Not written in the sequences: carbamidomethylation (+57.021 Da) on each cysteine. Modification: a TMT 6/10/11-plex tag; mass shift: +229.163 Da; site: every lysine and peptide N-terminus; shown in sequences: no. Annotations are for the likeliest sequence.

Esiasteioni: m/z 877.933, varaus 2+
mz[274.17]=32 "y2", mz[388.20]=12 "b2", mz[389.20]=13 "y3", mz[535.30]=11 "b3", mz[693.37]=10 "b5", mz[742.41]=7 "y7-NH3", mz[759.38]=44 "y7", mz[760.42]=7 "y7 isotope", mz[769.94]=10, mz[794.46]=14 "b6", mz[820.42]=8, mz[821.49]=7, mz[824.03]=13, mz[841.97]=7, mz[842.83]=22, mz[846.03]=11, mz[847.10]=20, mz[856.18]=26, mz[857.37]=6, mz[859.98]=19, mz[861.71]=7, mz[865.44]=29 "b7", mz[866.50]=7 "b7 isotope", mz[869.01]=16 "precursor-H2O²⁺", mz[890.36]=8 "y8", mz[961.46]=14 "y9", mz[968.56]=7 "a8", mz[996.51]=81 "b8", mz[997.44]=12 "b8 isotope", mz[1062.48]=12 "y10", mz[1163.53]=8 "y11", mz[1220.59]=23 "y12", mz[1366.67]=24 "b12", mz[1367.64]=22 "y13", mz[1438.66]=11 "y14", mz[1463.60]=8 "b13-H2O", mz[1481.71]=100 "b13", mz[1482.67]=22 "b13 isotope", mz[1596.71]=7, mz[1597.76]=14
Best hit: SAFGTTAMPGTDDVR
Probability: 0.99
Chemical formula: C71[13C]4H120N19[15N]O26S | Calculated mass: 1753.8508 Da | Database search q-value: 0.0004 | Stretches of unproven order: P9-D12, V14-R15

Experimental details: The sample comes from Mus musculus. The proteins had been digested by trypsin. How were the spectra acquired? On Orbitrap Fusion Lumos, using CID. Fragments were measured at unit resolution, so match them within 0.5 m/z.